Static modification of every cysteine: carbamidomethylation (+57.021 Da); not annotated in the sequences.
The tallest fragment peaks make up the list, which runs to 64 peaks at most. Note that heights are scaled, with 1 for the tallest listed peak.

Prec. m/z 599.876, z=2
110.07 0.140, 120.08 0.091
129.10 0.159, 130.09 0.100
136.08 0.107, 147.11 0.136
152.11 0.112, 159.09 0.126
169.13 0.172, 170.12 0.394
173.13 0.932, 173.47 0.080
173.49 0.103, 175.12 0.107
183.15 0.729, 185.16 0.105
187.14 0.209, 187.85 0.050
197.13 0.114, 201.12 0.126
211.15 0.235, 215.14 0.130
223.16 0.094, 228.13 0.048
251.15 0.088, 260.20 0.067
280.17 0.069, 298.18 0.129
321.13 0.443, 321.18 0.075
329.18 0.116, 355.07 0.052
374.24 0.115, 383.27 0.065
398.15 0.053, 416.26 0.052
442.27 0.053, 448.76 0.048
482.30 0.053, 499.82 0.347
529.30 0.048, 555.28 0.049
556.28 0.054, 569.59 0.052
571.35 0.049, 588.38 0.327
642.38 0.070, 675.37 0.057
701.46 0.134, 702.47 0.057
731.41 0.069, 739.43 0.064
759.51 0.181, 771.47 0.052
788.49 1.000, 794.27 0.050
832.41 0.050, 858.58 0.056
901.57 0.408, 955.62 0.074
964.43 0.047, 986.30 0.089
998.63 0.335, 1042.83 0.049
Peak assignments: 147.11 -> y1, 260.20 -> y2, 374.24 -> y3, 588.38 -> y4, 701.46 -> y5, 788.49 -> y6, 901.57 -> y7, 998.63 -> y8, 499.82 -> y8^2, 201.12 -> b2, 298.18 -> b3, 129.10 -> y1-18, 130.09 -> y1-17, 280.17 -> b3-18, 173.13 -> a2, 183.15 -> internal IP-28, 211.15 -> internal IP, 228.13 -> internal NL, 329.18 -> internal K[hydroxyisobutyryl]N, 442.27 -> internal IK[hydroxyisobutyryl]N, 529.30 -> internal SIK[hydroxyisobutyryl]N, 739.43 -> internal PLSIK[hydroxyisobutyryl]N
Best candidate: SIPLSIK[hydroxyisobutyryl]NLK
Confidence: 90%
Next best: -
Molecular formula: C55H99N13O16
Explained intensity: 58%
Backbone bonds with an ion: 8 of 9
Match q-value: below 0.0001
Species: Mus musculus
Precursor neutral mass: 1197.737 Da
Order taken from the database: S1-I2

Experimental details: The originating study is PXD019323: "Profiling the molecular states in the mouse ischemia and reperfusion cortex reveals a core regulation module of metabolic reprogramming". Species: Mus musculus. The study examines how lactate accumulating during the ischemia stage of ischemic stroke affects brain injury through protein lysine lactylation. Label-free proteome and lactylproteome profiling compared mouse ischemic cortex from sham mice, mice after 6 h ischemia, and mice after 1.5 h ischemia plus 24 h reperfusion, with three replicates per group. The peptides come from proteins digested with trypsin. These are HCD spectra acquired on Q Exactive Plus.